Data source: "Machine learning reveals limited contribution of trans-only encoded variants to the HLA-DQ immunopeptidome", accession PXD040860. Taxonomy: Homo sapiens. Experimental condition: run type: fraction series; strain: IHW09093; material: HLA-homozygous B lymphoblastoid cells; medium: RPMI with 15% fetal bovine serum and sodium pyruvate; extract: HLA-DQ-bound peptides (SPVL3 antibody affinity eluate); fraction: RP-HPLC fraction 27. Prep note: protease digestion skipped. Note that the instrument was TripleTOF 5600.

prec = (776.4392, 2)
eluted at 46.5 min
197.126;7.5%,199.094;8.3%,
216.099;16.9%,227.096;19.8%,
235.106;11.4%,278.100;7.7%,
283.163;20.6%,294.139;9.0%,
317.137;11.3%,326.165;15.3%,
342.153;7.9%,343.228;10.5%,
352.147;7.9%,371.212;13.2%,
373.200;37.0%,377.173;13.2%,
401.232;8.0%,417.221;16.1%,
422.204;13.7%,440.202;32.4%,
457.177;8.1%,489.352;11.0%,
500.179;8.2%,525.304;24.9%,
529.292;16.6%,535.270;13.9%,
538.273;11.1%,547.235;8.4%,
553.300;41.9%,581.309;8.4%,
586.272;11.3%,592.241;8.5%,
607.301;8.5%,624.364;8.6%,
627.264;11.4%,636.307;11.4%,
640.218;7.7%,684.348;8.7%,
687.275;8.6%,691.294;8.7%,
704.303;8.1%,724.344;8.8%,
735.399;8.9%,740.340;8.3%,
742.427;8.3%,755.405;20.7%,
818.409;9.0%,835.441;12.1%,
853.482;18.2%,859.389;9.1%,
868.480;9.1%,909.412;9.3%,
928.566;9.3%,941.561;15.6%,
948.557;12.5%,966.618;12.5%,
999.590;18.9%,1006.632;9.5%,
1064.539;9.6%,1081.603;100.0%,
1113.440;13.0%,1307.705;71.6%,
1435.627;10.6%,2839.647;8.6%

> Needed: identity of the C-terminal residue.
Leucine or isoleucine, written L/I.

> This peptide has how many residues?
Its length is 14 residues.

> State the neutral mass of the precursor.
1550.864 Da [(m/z − 1.00728) × 2].

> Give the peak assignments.
197.13 a(2); 216.10 int. TN; 326.17 b(3); 422.20 b(4)-18; 440.20 b(4); 525.30 a(5); 535.27 b(5)-18; 553.30 b(5); 581.31 b(11)-17(2+); 607.30 b(6)-17; 624.36 b(6); 735.40 b(7)-17; 835.44 b(8)-18; 853.48 b(8); 928.57 y(8); 948.56 b(9)-18; 999.59 y(9); 1064.54 b(10)-17; 1081.60 b(10); 1307.71 b(12)

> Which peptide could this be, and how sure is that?
(-17.03)-QITNIAKTIDPELL
Confidence: 99%

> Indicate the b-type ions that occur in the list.
b3, b4, b5, b6, b8, b10 and b12.